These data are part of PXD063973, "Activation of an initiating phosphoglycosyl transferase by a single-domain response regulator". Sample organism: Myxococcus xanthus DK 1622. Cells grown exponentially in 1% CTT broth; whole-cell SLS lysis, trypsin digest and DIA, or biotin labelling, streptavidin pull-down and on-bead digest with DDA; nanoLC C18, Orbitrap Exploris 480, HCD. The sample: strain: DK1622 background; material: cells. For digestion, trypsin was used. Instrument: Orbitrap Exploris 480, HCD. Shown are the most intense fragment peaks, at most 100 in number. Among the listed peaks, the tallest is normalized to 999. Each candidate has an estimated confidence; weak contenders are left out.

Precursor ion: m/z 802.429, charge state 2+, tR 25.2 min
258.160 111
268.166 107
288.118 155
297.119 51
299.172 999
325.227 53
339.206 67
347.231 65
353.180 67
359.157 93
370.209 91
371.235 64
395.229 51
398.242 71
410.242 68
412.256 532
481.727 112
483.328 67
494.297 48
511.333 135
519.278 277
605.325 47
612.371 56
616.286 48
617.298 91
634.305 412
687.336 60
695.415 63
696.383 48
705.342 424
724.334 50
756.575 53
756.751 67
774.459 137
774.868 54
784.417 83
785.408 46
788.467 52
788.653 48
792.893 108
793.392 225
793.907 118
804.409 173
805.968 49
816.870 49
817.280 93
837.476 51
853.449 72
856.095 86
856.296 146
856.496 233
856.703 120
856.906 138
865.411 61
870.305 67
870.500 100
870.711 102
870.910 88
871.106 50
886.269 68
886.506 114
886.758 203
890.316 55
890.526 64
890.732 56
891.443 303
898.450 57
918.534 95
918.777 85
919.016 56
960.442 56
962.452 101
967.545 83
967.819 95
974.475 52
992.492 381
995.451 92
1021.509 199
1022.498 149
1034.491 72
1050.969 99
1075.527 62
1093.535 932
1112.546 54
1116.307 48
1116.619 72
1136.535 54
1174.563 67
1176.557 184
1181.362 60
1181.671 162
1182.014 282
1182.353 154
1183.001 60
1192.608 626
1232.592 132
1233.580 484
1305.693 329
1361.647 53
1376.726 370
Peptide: NIALVTTSVAN[Deamidated]GDLSK [99%]
Mods: deamidation on N11 | Calculated monoisotopic mass: 1602.8465 Da | Cleavages seen: 11 of 15 | Species: Myxococcus xanthus | Neutral mass: 1602.843 Da | Order not shown by the fragments: N1-I2, G12-D13, L14-K16
Peak annotations:
y3: 347.231
y5: 519.278
y6: 634.305
y7: 705.342
y8: 804.409
y9: 891.443
y10: 992.492
y11: 1093.535
y12: 1192.608
y13: 1305.693
y14: 1376.726
b3: 299.172
b4: 412.256
b6: 612.371
y7-H2O: 687.336
y10-H2O: 974.475
y11-H2O: 1075.527
b4-NH3: 395.229
b5-NH3: 494.297
b7-H2O: 695.415